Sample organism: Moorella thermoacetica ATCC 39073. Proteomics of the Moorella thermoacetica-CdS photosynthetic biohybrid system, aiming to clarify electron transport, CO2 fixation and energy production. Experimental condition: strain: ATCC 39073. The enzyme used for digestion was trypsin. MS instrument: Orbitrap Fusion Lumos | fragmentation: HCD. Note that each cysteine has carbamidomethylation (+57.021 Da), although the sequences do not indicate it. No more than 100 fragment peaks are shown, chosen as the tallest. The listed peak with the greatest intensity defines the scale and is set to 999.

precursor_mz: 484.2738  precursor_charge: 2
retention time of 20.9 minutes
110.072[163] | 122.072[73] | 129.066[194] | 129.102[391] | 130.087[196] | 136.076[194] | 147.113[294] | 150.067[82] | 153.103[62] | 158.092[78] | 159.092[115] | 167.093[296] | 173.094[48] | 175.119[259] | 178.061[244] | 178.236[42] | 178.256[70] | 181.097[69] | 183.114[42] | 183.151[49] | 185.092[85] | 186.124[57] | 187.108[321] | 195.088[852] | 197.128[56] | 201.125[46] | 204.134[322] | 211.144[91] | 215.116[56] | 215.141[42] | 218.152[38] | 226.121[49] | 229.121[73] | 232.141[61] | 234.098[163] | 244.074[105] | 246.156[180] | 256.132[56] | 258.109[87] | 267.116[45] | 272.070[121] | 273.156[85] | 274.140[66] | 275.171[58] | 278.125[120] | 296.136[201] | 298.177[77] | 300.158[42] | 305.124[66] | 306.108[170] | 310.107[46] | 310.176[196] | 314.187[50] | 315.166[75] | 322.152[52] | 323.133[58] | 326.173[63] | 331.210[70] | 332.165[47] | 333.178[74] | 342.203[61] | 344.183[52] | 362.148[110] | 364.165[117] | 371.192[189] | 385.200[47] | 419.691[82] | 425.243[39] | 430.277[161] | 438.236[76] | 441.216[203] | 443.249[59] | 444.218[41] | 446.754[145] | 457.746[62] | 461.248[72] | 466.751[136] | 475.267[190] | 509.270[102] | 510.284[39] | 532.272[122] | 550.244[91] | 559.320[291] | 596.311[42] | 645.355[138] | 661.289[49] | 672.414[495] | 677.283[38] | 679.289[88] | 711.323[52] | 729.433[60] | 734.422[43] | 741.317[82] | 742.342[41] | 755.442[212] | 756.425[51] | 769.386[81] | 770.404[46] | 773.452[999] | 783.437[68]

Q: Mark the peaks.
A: 175.119 = y1+, 232.141 = y2+, 331.210 = y3+, 430.277 = y4+, 559.320 = y5+, 672.414 = y6+, 773.452 = y7+, 195.088 = b2+, 296.136 = b3+, 158.092 = y1-NH3+, 215.116 = y2-NH3+, 314.187 = y3-NH3+, 755.442 = y7-H2O+, 756.425 = y7-NH3+, 446.754 = y8-H2O++, 278.125 = b3-H2O+, 167.093 = a2+, 475.267 = prec-H2O++, 326.173 = int TLE-H2O, 342.203 = int LEV, 344.183 = int TLE, 443.249 = int TLEV, 110.072 = imm(H)

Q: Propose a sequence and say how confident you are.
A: GHTLEVVGR [strong]

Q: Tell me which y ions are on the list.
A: y1, y2, y3, y4, y5, y6 and y7.

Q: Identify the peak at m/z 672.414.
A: The peak at m/z 672.414 is y6+: the last 6 residues (LEVVGR), charge 1+.